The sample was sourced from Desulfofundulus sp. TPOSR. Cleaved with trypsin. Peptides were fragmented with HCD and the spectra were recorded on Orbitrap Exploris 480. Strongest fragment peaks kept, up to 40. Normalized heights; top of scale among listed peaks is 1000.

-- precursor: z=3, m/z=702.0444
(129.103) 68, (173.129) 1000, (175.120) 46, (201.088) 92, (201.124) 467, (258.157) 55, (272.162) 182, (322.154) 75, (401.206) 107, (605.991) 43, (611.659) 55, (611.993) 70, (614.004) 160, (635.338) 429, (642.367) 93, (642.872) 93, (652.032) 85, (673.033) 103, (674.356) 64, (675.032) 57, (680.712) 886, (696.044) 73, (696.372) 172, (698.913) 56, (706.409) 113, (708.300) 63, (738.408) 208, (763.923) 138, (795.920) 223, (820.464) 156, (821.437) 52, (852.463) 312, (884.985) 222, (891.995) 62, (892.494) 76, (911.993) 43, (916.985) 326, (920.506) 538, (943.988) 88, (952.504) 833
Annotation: 175.120 y1, 322.154 y2, 708.300 y5, 674.356 y10++, 738.408 y11++, 795.920 y12++, 852.463 y13++, 916.985 y14++, 611.659 y14+++, 952.504 y15++, 635.338 y15+++, 673.033 y16+++, 201.124 b2, 272.162 b3, 401.206 b4, 642.367 b11++, 698.913 b12++, 891.995 b15++, 258.157 y2-CH4SO, 706.409 y11-CH4SO++, 763.923 y12-CH4SO++, 820.464 y13-CH4SO++, 884.985 y14-CH4SO++, 920.506 y15-CH4SO++, 943.988 y15-NH3++, 173.129 a2, 680.712 p-CH4SO+++, 696.044 p-H2O+++, 696.372 p-NH3+++, 201.088 int. AE, 611.993 y14+++ isotope, 642.872 b11++ isotope, 892.494 b15++ isotope
Leading candidate: SLAELDKLREKLQEEM[Oxidation]R - 0.99
Calculated mass: 2103.0994 Da | Bond coverage: 11 of 16 | Protein: NAD(P)-dependent iron-only hydrogenase iron-sulfur protein (SAMN02745219_01252, A0A1M6EMS8) | Protein positions: 3-19 | Precursor neutral mass: 2103.111 Da